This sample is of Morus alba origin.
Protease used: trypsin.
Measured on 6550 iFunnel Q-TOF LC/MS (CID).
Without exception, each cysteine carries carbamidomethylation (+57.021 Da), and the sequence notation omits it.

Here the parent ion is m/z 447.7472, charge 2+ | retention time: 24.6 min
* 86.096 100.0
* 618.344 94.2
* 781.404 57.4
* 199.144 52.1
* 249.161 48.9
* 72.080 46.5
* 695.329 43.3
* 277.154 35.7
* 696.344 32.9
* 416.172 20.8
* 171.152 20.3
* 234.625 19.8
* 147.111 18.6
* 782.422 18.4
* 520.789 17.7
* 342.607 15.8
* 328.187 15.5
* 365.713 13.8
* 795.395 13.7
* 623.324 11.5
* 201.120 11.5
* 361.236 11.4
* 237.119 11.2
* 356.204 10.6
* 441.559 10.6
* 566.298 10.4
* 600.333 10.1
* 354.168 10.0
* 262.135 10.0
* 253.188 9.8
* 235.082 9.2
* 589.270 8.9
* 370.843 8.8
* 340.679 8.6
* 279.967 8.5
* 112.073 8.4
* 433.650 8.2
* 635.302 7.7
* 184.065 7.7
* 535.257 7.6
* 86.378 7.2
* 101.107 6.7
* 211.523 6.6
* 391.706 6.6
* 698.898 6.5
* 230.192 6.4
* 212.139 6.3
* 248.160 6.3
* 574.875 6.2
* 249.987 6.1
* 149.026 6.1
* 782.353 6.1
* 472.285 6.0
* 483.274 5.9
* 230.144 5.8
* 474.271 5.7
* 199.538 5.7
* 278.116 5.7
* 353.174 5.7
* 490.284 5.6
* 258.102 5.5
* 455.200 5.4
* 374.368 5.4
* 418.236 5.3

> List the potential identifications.
IYQELTK
Assignment confidence: good
Close rivals: none found

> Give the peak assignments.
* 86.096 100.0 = imm L/I
* 618.344 94.2 = y5
* 781.404 57.4 = y6
* 199.144 52.1 = none
* 249.161 48.9 = a2
* 72.080 46.5 = none
* 695.329 43.3 = none
* 277.154 35.7 = b2
* 696.344 32.9 = none
* 416.172 20.8 = none
* 171.152 20.3 = none
* 234.625 19.8 = none
* 147.111 18.6 = y1
* 782.422 18.4 = none
* 520.789 17.7 = none
* 342.607 15.8 = none
* 328.187 15.5 = none
* 365.713 13.8 = none
* 795.395 13.7 = none
* 623.324 11.5 = none
* 201.120 11.5 = none
* 361.236 11.4 = none
* 237.119 11.2 = none
* 356.204 10.6 = none
* 441.559 10.6 = none
* 566.298 10.4 = none
* 600.333 10.1 = y5-H2O
* 354.168 10.0 = none
* 262.135 10.0 = none
* 253.188 9.8 = none
* 235.082 9.2 = none
* 589.270 8.9 = none
* 370.843 8.8 = none
* 340.679 8.6 = none
* 279.967 8.5 = none
* 112.073 8.4 = none
* 433.650 8.2 = none
* 635.302 7.7 = none
* 184.065 7.7 = none
* 535.257 7.6 = none
* 86.378 7.2 = none
* 101.107 6.7 = imm K
* 211.523 6.6 = none
* 391.706 6.6 = none
* 698.898 6.5 = none
* 230.192 6.4 = none
* 212.139 6.3 = none
* 248.160 6.3 = y2
* 574.875 6.2 = none
* 249.987 6.1 = none
* 149.026 6.1 = none
* 782.353 6.1 = none
* 472.285 6.0 = none
* 483.274 5.9 = none
* 230.144 5.8 = none
* 474.271 5.7 = none
* 199.538 5.7 = none
* 278.116 5.7 = none
* 353.174 5.7 = none
* 490.284 5.6 = y4
* 258.102 5.5 = none
* 455.200 5.4 = none
* 374.368 5.4 = none
* 418.236 5.3 = none

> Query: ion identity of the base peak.
m/z 86.096 represents imm L/I, namely the immonium ion of leucine or isoleucine.

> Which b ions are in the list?
b2.

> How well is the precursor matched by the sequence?
The calculated m/z equals 447.7502; accordingly, the error equals -6.7 ppm.

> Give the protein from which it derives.
Uncharacterized protein (L484_002458, W9S4C0, Morus notabilis), residues 178 to 184.